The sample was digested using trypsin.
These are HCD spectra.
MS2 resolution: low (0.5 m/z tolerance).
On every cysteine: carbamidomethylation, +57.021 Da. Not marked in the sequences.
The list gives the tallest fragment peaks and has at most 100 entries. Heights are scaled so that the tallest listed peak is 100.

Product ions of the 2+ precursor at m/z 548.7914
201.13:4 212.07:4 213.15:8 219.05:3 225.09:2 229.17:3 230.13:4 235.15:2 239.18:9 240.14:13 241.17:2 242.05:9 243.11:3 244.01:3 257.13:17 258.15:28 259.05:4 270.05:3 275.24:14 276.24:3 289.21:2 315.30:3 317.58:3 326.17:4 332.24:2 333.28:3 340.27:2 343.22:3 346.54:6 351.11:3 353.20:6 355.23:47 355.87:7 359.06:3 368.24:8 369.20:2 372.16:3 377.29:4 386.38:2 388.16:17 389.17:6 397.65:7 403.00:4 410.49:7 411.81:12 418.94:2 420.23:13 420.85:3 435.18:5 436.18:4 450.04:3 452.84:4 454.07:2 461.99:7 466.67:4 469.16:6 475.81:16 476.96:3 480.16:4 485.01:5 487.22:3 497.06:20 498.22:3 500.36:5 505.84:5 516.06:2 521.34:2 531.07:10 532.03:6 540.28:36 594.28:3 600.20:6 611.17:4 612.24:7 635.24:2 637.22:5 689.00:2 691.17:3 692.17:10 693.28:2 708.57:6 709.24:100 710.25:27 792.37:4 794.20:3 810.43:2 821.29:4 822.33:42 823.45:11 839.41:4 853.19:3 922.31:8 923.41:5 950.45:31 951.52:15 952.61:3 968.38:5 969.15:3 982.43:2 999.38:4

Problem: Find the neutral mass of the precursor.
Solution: 1095.568 Da; that is (m/z − 1.00728) times 2.

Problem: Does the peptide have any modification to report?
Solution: No.

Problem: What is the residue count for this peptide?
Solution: Its length is 9 residues.

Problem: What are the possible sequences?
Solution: PNREPDIQK
How sure: firm

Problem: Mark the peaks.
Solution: 709.24: b6 | 355.23: b6(2+) | 822.33: b7 | 950.45: b8 | 258.15: y2-17 | 710.25: b6 isotope | 497.06: b4 | 257.13: y2-18 | 388.16: y3 | 475.81: b8(2+) | 951.52: b8 isotope | 275.24: y2 | 411.81: b7(2+) | 823.45: b7 isotope | 692.17: b6-17 | 922.31: a8 | 368.24: b3 | 600.20: y5 | 389.17: y3 isotope | 480.16: b4-17 | 999.38: y8 | 212.07: b2 | 498.22: b4 isotope | 351.11: b3-17 | 594.28: b5 | 369.20: b3 isotope | 693.28: b6-17 isotope

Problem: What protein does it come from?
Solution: Isoleucine--tRNA ligase (ileS, Q45477), residues 21 to 29.

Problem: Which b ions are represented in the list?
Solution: b2, b3, b4, b5, b6, b7 and b8.

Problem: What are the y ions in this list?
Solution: y2, y3, y5 and y8.